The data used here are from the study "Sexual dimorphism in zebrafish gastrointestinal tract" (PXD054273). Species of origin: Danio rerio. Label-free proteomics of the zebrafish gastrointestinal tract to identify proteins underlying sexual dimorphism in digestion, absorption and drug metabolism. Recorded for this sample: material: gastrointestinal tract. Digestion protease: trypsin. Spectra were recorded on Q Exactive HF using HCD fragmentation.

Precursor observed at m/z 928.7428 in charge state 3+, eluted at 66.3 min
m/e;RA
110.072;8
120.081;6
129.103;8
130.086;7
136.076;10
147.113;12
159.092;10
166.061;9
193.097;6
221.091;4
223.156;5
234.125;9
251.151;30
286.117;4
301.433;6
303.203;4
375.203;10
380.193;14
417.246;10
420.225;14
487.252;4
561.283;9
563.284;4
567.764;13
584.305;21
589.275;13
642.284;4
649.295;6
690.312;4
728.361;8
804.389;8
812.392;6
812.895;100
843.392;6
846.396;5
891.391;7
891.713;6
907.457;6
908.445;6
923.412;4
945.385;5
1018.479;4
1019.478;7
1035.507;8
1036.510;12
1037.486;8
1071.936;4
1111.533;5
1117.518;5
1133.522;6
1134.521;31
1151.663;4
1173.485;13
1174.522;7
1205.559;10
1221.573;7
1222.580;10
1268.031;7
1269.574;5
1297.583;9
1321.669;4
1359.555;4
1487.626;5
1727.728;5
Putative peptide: LHEFDGMDIDWQYPGHN[Deamidated]GSPPQDK, probability 98%
Modifications: deamidation on N17
Mass error: +5.2 ppm
Order taken from the database: L1-H2, F4-D5, G6-D8, I9-D10, P14-H16, G18-S19, P21-D23
Peak annotations: {"110.072": "Imm-H", "120.081": "Imm-F", "129.103": "y1-H2O", "130.086": "y1-NH3", "136.076": "Imm-Y", "147.113": "y1", "159.092": "Imm-W", "223.156": "a2", "251.151": "b2", "380.193": "b3", "487.252": "y4", "567.764": "y11²⁺", "584.305": "y5", "642.284": "b5", "649.295": "y12²⁺", "728.361": "y7", "843.392": "y8", "945.385": "b8", "1134.521": "y11", "1173.485": "b10", "1297.583": "y12", "1359.555": "b11", "1487.626": "b12"}